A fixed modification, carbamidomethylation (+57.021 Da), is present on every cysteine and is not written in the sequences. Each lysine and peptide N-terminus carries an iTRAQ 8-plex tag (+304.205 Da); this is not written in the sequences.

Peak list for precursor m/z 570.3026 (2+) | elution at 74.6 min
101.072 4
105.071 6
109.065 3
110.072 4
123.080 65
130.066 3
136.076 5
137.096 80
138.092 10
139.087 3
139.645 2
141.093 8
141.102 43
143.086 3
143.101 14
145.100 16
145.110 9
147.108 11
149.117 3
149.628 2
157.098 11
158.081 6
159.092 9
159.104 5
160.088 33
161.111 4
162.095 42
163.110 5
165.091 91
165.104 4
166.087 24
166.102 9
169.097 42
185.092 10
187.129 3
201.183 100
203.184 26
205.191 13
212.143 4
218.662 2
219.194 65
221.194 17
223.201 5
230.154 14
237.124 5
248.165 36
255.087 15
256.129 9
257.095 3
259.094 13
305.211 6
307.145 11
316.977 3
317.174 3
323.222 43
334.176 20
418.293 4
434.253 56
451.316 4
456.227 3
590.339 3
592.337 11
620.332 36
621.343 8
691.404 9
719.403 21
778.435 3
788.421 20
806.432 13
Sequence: EWVSPAF
Confidence: 0.98
Modifications: only the fixed ones; Theoretical neutral mass: 1138.5966 Da; Precursor mass error: -5.2 ppm; Bonds covered: 6 of 6; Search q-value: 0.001; Precursor neutral mass: 1138.591 Da; Specificity: one end was not made by the enzyme; Order not fixed by the main ion series: none
Ions assigned:
159.09	imm(W)
166.09	y1
237.12	y2
305.21	intact tag
334.18	y3
434.25	b1
592.34	a2
620.33	b2
691.40	a3
719.40	b3
778.44	a4
788.42	b4-H2O
806.43	b4

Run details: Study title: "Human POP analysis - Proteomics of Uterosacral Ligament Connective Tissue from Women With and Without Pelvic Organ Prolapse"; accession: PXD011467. The sample was sourced from Homo sapiens. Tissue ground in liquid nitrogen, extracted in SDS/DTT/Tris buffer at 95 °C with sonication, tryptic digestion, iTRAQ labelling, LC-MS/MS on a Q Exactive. Conditions of this sample: material: uterosacral ligament connective tissue. The digestion used trypsin. Analysis was carried out on Q Exactive.